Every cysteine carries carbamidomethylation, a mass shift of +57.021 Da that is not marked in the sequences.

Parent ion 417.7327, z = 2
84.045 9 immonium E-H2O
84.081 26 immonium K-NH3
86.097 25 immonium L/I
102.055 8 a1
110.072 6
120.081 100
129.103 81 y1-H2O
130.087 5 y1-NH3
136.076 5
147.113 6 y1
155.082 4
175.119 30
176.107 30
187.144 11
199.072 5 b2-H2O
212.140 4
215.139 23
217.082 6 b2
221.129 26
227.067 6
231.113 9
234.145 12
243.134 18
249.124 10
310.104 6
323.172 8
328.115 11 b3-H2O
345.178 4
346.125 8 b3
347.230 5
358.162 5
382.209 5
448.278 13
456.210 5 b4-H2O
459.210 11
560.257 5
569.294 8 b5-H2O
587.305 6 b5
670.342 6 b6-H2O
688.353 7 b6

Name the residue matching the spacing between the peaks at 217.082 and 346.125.
That is a gap of 129.043, so it matches glutamate (E) (residue mass 129.043).

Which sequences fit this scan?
{"[Acetyl]-SSEKITK": "good"}

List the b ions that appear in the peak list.
b2, b3, b5 and b6.

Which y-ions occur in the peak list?
y1.